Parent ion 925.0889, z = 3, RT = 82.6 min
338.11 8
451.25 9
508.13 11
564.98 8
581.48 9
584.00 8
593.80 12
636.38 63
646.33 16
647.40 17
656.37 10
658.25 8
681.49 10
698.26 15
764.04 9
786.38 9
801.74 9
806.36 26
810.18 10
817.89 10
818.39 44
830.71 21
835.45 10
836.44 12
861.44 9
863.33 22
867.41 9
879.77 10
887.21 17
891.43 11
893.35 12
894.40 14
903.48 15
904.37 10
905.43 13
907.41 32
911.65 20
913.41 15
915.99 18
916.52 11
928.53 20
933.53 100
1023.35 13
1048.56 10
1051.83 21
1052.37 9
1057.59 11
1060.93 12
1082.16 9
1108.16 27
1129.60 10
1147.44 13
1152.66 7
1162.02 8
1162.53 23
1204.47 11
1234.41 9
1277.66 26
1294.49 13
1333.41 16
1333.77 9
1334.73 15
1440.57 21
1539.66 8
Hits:
- DPSKDQFSQNSVYDNDPTVANIYR	0.99
PTMs: none
Chemical formula: C119H177N33O44
Calculated mass: 2772.2627 Da
Precursor error: -6.4 ppm
Share of listed intensity explained: 39%
Backbone bonds with an ion: 13 of 23
Source protein: non-specific serine/threonine protein kinase (AB1Y20_019401, A0AB34JUI1)
Protein's organism: Prymnesium parvum
Neutral mass: 2772.245 Da
Fragment annotation:
- y8, 933.53
- y5, 636.38
- b7, 818.39
- y11, 1277.66
- b14 2+, 806.36
- b15 2+, 863.33
- y12, 1440.57
- b10, 1147.44
- b8, 905.43
- y7, 836.44
- y8-NH3, 916.52
- y9, 1048.56
- y3, 451.25
- b11, 1234.41
- b21 2+, 1162.02
- y2, 338.11
- y13, 1539.66

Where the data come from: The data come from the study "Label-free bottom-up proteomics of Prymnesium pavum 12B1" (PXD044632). Taxonomy: Prymnesium parvum. Experimental condition: strain: 12B1; material: lyophilized cell pellet; extract: tryptic peptides (urea/SDS lysate). Digestion was done with trypsin. Fragment spectra were generated by CID and measured on Orbitrap Fusion. Fragment m/z values are accurate only to about 0.5.